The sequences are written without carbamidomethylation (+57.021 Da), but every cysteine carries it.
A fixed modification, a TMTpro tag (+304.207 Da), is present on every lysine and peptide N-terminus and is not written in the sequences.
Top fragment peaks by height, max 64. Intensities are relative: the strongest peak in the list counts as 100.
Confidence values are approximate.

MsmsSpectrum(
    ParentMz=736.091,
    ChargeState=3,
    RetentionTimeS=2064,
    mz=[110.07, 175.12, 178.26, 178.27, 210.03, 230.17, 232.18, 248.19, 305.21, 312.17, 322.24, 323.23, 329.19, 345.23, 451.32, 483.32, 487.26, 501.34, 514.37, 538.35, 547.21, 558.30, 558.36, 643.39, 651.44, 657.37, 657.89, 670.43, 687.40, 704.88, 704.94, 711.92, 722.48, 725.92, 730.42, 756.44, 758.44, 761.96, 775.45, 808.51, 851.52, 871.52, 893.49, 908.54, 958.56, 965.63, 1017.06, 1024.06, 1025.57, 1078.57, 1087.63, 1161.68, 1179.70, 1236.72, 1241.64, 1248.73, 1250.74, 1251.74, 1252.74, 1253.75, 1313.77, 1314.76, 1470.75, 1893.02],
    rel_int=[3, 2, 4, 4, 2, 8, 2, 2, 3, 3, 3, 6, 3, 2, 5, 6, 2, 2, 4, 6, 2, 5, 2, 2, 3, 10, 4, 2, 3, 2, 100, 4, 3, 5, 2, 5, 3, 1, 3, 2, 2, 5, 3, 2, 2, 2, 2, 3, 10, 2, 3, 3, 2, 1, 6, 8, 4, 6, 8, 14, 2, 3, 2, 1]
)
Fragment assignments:
110.07	imm H
175.12	y1
305.21	whole tag
312.17	y3-NH3
329.19	y3
483.32	b3²⁺
487.26	y5
558.30	y6
657.37	y7
725.92	b7²⁺
730.42	precursor-NH3³⁺
756.44	y8
775.45	b8²⁺
893.49	y9
965.63	b3
1078.57	y11
1241.64	y12
1313.77	b6
Proposed peptide: KLDYGQHVVAGTPGR, very high
Mods: only the fixed ones; Elemental formula: C86[13C]14H162N24[15N]4O27; Calculated mass: 2205.2515 Da; Intensity explained: 20%; Bonds covered: 9 of 14; Order taken from the database: K1-D3, G5-Q6, G11-T12, P13-G14

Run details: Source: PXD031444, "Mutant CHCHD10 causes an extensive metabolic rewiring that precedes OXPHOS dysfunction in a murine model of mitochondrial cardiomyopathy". Taxonomy: Mus musculus. Conditions of this sample: material: heart. Digestion enzyme: trypsin. These are HCD spectra acquired on Orbitrap Fusion Lumos.